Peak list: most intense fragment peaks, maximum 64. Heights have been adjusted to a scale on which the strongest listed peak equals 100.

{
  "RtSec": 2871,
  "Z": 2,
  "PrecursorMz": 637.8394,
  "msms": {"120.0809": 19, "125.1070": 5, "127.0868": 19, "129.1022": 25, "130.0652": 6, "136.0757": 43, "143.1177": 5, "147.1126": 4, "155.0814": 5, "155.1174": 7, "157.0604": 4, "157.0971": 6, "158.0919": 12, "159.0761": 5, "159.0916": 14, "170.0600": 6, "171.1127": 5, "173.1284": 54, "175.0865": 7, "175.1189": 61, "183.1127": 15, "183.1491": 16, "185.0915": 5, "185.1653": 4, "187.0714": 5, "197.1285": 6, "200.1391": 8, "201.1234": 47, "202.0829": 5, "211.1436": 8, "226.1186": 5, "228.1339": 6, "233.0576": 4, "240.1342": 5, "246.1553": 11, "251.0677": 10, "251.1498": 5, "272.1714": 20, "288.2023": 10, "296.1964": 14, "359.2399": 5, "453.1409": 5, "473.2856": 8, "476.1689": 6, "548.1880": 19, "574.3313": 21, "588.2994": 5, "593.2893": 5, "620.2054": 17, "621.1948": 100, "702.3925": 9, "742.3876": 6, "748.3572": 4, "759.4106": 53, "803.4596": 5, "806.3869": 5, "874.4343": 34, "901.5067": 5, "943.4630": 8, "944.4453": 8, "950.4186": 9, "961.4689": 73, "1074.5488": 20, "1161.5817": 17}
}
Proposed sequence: LSLSDGQTNLAR
Probability: 99%
Theoretical neutral mass: 1273.6626 Da
Precursor mass error: +1.3 ppm
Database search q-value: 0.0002
Species: Salpingoeca rosetta
Precursor neutral mass: 1273.664 Da
Order not fixed by the main ion series: none
Marked peaks: 158.0919 y_1-NH3+, 173.1284 a_2+, 175.1189 y_1+, 183.1127 b_2-H2O+, 200.1391 internal-NL-CO, 201.1234 b_2+, 228.1339 internal-NL, 246.1553 y_2+, 296.1964 b_3-H2O+, 359.2399 y_3+, 473.2856 y_4+, 574.3313 y_5+, 702.3925 y_6+, 742.3876 y_7-NH3+, 759.4106 y_7+, 874.4343 y_8+, 943.4630 y_9-H2O+, 944.4453 y_9-NH3+, 961.4689 y_9+, 1074.5488 y_10+, 1161.5817 y_11+

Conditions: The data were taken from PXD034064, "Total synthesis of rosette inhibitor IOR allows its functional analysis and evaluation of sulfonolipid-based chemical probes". Proteolytic enzyme: trypsin.